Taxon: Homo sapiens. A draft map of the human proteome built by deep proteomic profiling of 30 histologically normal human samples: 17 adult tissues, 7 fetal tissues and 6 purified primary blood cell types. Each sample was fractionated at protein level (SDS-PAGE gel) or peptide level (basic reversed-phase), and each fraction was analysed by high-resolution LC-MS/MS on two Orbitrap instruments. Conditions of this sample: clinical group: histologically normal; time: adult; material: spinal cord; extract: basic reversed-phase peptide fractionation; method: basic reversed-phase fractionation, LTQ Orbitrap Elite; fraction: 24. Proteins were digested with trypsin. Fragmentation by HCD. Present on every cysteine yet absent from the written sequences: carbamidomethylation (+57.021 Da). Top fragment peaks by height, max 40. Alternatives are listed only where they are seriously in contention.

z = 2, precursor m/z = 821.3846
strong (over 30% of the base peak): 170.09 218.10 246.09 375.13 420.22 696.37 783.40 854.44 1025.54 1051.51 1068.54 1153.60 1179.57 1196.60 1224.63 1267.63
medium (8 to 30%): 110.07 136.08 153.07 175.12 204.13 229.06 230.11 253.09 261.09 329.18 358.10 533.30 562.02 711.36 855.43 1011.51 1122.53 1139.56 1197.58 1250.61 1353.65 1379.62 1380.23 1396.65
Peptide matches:
1. NMEAGAGR[Deamidated]ASYISSAR	high
Mods: citrullination on R8
Molecular formula: C66H108N22O25S
Monoisotopic mass: 1640.7577 Da
Precursor mass error: -1.8 ppm
Backbone bonds with an ion: 11 of 15
Organism: Homo sapiens
Neutral mass: 1640.755 Da
Residues whose order the peaks leave open: N1-M2, G5-A6, S13-A15
Annotation: 136.08 = immonium Y, 175.12 = y1, 218.10 = a2, 229.06 = b2-NH3, 246.09 = b2, 261.09 = int. ME, 358.10 = b3-NH3, 375.13 = b3, 420.22 = y4, 533.30 = y5, 696.37 = y6, 783.40 = y7, 854.44 = y8, 1011.51 = y9, 1051.51 = y10-NH3, 1068.54 = y10, 1179.57 = y12-NH3, 1196.60 = y12, 1250.61 = y13-NH3, 1267.63 = y13